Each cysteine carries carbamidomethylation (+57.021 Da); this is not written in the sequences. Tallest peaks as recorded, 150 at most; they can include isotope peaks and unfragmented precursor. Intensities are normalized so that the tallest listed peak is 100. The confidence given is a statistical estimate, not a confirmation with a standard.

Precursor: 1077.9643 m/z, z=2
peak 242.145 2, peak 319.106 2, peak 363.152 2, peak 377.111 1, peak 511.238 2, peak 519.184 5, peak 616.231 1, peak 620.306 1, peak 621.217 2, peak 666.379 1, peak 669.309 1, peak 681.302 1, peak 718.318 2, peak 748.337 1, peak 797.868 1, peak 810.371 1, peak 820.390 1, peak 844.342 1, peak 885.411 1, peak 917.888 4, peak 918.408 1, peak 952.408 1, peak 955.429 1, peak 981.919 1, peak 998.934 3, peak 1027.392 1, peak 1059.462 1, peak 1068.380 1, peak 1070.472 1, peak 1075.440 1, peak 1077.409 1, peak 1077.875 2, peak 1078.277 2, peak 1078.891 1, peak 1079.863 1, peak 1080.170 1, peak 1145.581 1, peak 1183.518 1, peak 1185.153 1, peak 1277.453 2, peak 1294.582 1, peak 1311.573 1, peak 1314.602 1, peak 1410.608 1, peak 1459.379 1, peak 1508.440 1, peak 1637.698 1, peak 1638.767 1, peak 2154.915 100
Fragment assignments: 748.337 = y7, 885.411 = y8, 1311.573 = y12, 319.106 = b3, 519.184 = b5, 616.231 = b6, 844.342 = b8, 810.371 = y15-NH3^2+, 2154.915 = precursor
Call: SCAAEPEVEPEAHEGDGDKK
Chance of being right: 0.60
Alternative assignments: something unlisted - 0.40

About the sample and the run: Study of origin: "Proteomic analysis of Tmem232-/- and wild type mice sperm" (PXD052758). The material is from Mus musculus. Proteins were digested with trypsin. Data acquired on timsTOF Pro. Fragment peaks have been charge-reduced to 1+ wherever their charge could be determined.